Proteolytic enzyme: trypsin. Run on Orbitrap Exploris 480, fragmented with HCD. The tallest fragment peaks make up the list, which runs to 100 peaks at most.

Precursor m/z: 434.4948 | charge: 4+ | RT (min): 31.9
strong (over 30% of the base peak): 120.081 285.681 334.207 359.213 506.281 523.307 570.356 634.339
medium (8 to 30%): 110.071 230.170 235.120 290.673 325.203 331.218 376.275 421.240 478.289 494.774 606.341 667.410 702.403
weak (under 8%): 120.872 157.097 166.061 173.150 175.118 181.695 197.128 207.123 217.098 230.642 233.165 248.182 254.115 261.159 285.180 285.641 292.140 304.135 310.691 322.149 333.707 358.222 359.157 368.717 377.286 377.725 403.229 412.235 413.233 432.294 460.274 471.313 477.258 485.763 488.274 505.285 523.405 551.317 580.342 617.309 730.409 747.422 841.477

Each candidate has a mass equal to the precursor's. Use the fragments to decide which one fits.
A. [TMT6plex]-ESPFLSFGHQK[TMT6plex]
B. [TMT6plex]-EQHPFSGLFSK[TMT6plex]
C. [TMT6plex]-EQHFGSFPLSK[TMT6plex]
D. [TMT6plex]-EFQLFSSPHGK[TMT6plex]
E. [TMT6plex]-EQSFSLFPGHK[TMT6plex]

Choice D ([TMT6plex]-EFQLFSSPHGK[TMT6plex]). Counting the matched b and y ions gives 3 for A, 2 for B, 2 for C, 14 for D and 6 for E.

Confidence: 99%
Peak annotations:
Imm-F 120.081
y3^2 285.681
b1 359.213
b2 506.281
b3 634.339
y4^2 334.207
y3 570.356
intact tag 230.170
Imm-H 110.071
y4 667.410
y7^2 494.774
internal PH 235.120
y6^2 421.240
a2 478.289
y1 376.275
a1 331.218
a3 606.341
y5-H2O^2 368.717
internal LF-CO 233.165
b4 747.422
internal PH-CO 207.123
b3-NH3 617.309
y5^2 377.725
y6-H2O^2 412.235
y8^2 551.317
internal LF 261.159
b2-H2O 488.274
y6 841.477
internal PHG 292.140
internal SPH 322.149